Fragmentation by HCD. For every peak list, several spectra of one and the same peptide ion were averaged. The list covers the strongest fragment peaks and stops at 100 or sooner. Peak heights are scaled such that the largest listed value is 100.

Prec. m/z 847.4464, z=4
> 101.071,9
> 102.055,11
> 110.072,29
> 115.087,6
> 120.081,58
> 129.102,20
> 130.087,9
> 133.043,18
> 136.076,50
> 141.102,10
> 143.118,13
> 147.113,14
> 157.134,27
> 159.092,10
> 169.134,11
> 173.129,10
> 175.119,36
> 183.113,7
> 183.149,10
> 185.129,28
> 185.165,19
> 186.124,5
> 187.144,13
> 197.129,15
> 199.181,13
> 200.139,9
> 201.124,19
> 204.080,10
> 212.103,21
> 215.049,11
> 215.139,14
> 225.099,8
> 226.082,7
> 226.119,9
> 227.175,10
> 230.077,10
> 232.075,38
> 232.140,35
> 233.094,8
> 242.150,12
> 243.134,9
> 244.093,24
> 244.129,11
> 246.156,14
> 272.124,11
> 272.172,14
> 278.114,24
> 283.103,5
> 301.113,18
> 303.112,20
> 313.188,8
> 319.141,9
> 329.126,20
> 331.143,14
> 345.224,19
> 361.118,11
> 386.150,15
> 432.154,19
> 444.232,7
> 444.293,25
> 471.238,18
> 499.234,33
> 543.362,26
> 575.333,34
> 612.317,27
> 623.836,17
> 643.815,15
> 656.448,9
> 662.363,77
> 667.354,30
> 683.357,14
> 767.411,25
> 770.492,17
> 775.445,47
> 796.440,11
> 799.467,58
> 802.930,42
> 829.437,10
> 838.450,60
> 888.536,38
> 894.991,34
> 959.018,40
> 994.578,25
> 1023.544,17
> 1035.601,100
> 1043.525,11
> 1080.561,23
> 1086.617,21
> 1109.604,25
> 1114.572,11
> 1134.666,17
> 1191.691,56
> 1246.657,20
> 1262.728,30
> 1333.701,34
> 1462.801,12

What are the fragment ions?
y_1 +R	175.12
y_2 +G	232.14
y_3 +I	345.22
y_4 +V	444.29
y_5 +V	543.36
y_6 +I	656.45
y_7 +N	770.49
y_9 +SH	994.58
y_10 +D	1109.60
y_11 +H	1246.66
y_11++	623.84
y_12 +S	1333.70
y_12++	667.35
y_14++ +TV	767.41
y_15++ +A	802.93
y_16++ +A	838.45
y_17++ +L	894.99
y_19++ +GA	959.02
y_20++ +E	1023.54
y_21++ +N	1080.56
b_2 +LA	185.13
b_7	683.36
b_8 +L	796.44
b_12	1114.57
y_16-H2O++	829.44
a_2	157.13
internal-AAT-H2O	226.12
internal-GAL	242.15
internal-AAT	244.13
internal-NEG-H2O	283.10
internal-NEG	301.11
internal-GALA	313.19
internal-GGFG	319.14
internal-PAC(cam)	329.13
internal-C(cam)GL	331.14
internal-PAC(cam)G	386.15
internal-C(cam)GLL	444.23
internal-PAC(cam)GL	499.23
internal-PAC(cam)GLL	612.32
imm. E	102.06
imm. H	110.07
imm. F	120.08
imm. C(cam)	133.04

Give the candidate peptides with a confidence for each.
* LAPAC(cam)GLLGGFGLNEGALAATVSHDSHNIVVIGR (prob. 99%)

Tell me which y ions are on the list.
y1, y2, y3, y4, y5, y6, y7, y9, y10, y11, y12, y14, y15, y16, y17, y19, y20 and y21.

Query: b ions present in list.
b2, b7, b8 and b12.

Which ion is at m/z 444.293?
m/z 444.293 = y_4; the last 4 residues (VIGR), charge 1+.